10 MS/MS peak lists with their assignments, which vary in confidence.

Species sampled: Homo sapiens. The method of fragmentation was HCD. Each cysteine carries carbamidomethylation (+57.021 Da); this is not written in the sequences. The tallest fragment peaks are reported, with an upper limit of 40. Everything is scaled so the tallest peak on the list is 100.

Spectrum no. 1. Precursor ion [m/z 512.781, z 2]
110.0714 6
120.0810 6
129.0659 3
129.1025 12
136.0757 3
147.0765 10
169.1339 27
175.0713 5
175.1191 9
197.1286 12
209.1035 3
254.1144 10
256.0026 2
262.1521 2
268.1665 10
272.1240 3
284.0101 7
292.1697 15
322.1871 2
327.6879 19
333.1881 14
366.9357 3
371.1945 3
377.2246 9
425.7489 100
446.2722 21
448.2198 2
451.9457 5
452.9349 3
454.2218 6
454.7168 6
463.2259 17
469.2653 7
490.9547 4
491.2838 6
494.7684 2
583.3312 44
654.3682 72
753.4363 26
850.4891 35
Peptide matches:
- SSPVAHLASR (prob. 99%)
Fragment assignments:
- y8++, 425.7489
- y6, 654.3682
- y5, 583.3312
- y8, 850.4891
- int PV-CO, 169.1339
- y7, 753.4363
- y4, 446.2722
- y6++, 327.6879
- y5++, 292.1697
- y3, 333.1881
- int PV, 197.1286
- a2, 147.0765
- int PVA, 268.1665
- b3-H2O, 254.1144
- y1, 175.1191
- y7++, 377.2246
- y9++, 469.2653
- imm H, 110.0714
- b2, 175.0713
- int AH, 209.1035
- b4, 371.1945
- b3, 272.1240
- int AHL, 322.1871
- y2, 262.1521

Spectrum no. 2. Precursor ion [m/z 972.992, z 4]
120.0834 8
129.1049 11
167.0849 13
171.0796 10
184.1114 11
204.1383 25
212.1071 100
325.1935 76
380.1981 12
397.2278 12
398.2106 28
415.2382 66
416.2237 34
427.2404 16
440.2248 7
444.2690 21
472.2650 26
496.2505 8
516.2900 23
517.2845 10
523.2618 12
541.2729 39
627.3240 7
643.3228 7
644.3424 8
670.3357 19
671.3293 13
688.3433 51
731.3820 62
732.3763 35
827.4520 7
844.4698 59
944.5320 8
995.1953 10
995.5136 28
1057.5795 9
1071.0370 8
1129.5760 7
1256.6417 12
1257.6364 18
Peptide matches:
- [Carbamyl]-FFRVHEPGNGFTLTIKTDPNLFPCNVISQTPNGK (prob. 60%)
Fragment assignments:
- int PNL, 325.1935
- y4, 415.2382
- y7, 731.3820
- y8, 844.4698
- b8-H2O, 995.5136
- y4-NH3, 398.2106
- y9++, 472.2650
- y2, 204.1383
- y5, 516.2900
- int PCNVIS, 671.3293
- y4-H2O, 397.2278
- y1-H2O, 129.1049
- y10, 1057.5795
- imm F, 120.0834
- y6, 644.3424
- y8-NH3, 827.4520
- int DPNL, 440.2248
- y6-NH3, 627.3240

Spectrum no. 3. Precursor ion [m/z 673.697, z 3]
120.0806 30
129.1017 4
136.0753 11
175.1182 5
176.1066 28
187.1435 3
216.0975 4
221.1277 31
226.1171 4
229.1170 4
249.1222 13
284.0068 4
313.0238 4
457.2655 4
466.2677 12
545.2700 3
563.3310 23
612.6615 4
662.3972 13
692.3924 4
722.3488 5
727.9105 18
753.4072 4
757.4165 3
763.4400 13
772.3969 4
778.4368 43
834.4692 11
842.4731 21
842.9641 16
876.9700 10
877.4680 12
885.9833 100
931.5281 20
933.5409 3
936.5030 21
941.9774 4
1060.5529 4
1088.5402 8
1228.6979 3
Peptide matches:
- FTSQTARPQAPATVGLAFR (prob. 99%)
Fragment assignments:
- y17++, 885.9833
- y15++, 778.4368
- a2, 221.1277
- imm F, 120.0806
- y5, 563.3310
- y18++, 936.5030
- y16++, 842.4731
- y9, 931.5281
- y14++, 727.9105
- y7, 763.4400
- y6, 662.3972
- b2, 249.1222
- y9++, 466.2677
- y17-NH3++, 877.4680
- y8, 834.4692
- y17-H2O++, 876.9700
- b10, 1088.5402
- y1, 175.1182
- int SQ, 216.0975
- int PQ, 226.1171
- a10, 1060.5529
- y13++, 692.3924
- y9-H2O++, 457.2655

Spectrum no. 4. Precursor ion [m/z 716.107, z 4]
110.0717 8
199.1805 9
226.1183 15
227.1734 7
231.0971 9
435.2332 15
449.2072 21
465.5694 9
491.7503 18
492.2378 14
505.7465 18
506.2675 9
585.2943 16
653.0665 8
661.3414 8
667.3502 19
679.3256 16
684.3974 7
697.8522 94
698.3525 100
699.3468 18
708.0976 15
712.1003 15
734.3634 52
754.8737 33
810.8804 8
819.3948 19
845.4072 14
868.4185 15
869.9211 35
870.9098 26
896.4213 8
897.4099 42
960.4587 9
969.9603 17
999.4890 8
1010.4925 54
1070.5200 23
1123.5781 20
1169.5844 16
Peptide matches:
- IQHQSTSDLLTENPQVAQHPMAPYR (prob. 99%)
Fragment assignments:
- y12++ isotope, 698.3525
- y12++, 697.8522
- b9, 1010.4925
- y6, 734.3634
- b8, 897.4099
- y15++, 869.9211
- y13++, 754.8737
- y9, 1070.5200
- b8++, 449.2072
- b10, 1123.5781
- y14++, 819.3948
- b9++, 505.7465
- y10, 1169.5844
- y10++, 585.2943
- y3, 435.2332
- int PQ, 226.1183
- y4, 506.2675
- y12+++, 465.5694
- int LL-CO, 199.1805
- int TE, 231.0971
- b24+++, 896.4213
- y8, 999.4890
- imm H, 110.0717
- int PQVAQH, 661.3414
- y14-NH3++, 810.8804
- int LL, 227.1734

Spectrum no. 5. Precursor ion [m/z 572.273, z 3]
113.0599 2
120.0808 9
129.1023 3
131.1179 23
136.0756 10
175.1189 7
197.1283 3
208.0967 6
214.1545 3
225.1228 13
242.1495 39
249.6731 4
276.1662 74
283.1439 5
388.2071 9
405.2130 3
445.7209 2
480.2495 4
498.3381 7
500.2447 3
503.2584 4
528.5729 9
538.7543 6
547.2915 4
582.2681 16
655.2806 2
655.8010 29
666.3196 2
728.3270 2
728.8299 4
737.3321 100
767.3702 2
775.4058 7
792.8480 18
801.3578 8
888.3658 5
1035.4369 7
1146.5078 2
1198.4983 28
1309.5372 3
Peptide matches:
- LQYFSGEDLDRDTR (prob. 99%)
Fragment assignments:
- y12++, 737.3321
- y2, 276.1662
- b2, 242.1495
- y11++, 655.8010
- y13-NH3++, 792.8480
- y10++, 582.2681
- b2-NH3, 225.1228
- imm Y, 136.0756
- imm F, 120.0808
- y6++, 388.2071
- y13++, 801.3578
- y1, 175.1189
- y6, 775.4058
- y9++, 538.7543
- y4, 547.2915
- y12-H2O++ isotope, 728.8299
- b3, 405.2130
- a2, 214.1545
- int DLDR, 500.2447
- y12-H2O++, 728.3270
- y7++, 445.7209
- y10-NH3, 1146.5078

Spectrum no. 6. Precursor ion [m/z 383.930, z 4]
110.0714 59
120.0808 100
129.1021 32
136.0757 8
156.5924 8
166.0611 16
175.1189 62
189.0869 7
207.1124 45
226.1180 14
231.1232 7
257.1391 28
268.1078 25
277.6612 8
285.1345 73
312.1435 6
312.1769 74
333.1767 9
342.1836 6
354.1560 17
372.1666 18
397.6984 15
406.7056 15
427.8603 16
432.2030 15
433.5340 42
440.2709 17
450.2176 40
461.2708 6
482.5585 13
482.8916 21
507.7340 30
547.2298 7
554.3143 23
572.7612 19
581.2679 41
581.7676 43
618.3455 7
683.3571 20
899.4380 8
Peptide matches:
- SFHFDSEENKHR (prob. 90%)
Fragment assignments:
- imm F, 120.0808
- y2, 312.1769
- int FH, 285.1345
- y1, 175.1189
- imm H, 110.0714
- a2, 207.1124
- y9++ isotope, 581.7676
- y10+++, 433.5340
- y9++, 581.2679
- y7++, 450.2176
- y8++, 507.7340
- int FH-CO, 257.1391
- y4, 554.3143
- y11+++ isotope, 482.8916
- y5, 683.3571
- y9-NH3++, 572.7612
- b3, 372.1666
- y3, 440.2709
- b3-H2O, 354.1560
- y6++, 406.7056
- y6-H2O++, 397.6984
- int FHF, 432.2030
- y11+++, 482.5585
- y5-H2O++, 333.1767
- y4++, 277.6612
- y2++, 156.5924
- y7, 899.4380
- int FHFD, 547.2298
- y5++, 342.1836

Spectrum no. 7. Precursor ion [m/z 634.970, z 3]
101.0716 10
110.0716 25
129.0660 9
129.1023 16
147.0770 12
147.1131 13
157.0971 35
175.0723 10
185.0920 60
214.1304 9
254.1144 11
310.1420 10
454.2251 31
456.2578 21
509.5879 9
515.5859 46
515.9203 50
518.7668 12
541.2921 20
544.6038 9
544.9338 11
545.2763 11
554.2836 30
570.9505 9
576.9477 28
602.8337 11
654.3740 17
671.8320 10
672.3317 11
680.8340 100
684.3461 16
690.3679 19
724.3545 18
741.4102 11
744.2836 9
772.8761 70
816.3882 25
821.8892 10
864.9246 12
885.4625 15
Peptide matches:
- SSPSPSPGQASETPHPRPS (prob. 90%)
Fragment assignments:
- y13++, 680.8340
- y15++, 772.8761
- y2-H2O, 185.0920
- y17+++, 576.9477
- imm H, 110.0716
- y16++, 816.3882
- y4, 456.2578
- y6, 690.3679
- y14++, 724.3545
- a2, 147.0770
- y17++, 864.9246
- y13-NH3++, 672.3317
- b3-H2O, 254.1144
- b2, 175.0723
- y13-H2O++, 671.8320
- imm Q, 101.0716

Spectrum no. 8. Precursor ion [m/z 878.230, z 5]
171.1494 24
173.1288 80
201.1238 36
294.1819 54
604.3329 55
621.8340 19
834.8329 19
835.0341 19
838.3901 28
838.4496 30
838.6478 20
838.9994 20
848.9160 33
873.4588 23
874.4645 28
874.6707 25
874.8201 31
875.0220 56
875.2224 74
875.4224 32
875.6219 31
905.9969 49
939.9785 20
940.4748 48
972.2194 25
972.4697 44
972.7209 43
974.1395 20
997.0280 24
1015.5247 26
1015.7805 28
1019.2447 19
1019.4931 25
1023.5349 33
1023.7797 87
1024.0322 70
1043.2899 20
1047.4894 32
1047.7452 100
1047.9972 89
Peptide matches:
- SIDSVEDHLAWSKDINAYNCEEPTEKLPFPIIDDRNR (prob. 60%)
Fragment assignments:
- a2, 173.1288
- prec-NH3^5 2nd isotope, 875.2224
- prec-NH3^5 isotope, 875.0220
- y15+++, 604.3329
- y15++, 905.9969
- b2, 201.1238
- b15++, 848.9160
- prec-NH3^5 3rd isotope, 875.4224
- prec-NH3^5, 874.8201
- y10++, 621.8340

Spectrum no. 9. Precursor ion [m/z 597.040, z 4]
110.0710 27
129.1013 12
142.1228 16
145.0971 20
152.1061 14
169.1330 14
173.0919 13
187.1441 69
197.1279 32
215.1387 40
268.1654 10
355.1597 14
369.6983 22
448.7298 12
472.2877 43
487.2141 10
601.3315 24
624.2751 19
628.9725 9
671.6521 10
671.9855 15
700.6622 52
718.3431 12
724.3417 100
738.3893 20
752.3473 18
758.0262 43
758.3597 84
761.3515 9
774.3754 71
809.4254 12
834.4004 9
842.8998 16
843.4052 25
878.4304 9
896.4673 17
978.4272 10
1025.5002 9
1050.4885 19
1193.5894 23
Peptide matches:
- LTASEQAHPQEPAESAHEPRLS (prob. 99%)
Fragment assignments:
- y20+++, 724.3417
- y21+++ isotope, 758.3597
- y14++, 774.3754
- a2, 187.1441
- y19+++, 700.6622
- y4, 472.2877
- y21+++, 758.0262
- b2, 215.1387
- b2-H2O, 197.1279
- imm H, 110.0710
- y15++ isotope, 843.4052
- y5, 601.3315
- y11, 1193.5894
- y6++, 369.6983
- int TA-CO, 145.0971
- y6, 738.3893
- y19++, 1050.4885
- y15++, 842.8998
- y18+++ isotope, 671.9855
- int PQE, 355.1597
- int TA, 173.0919
- y8++, 448.7298
- y7, 809.4254
- b3-H2O, 268.1654
- y18+++, 671.6521
- y16++, 878.4304
- y9, 1025.5002

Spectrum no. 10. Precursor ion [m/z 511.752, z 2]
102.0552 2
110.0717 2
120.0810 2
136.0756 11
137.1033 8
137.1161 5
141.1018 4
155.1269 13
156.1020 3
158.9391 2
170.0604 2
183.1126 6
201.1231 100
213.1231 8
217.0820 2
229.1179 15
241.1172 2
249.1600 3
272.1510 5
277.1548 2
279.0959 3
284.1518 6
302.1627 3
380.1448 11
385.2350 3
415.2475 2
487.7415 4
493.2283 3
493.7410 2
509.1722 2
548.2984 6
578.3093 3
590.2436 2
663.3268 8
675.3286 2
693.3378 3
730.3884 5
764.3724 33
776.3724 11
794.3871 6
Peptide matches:
- EVMDYLPR (prob. 60%)
Fragment assignments:
- a2, 201.1231
- b2, 229.1179
- imm Y, 136.0756
- y6-H2O, 776.3724
- y6, 794.3871
- int YL-CO, 249.1600
- int DY, 279.0959
- int YL, 277.1548
- a1, 102.0552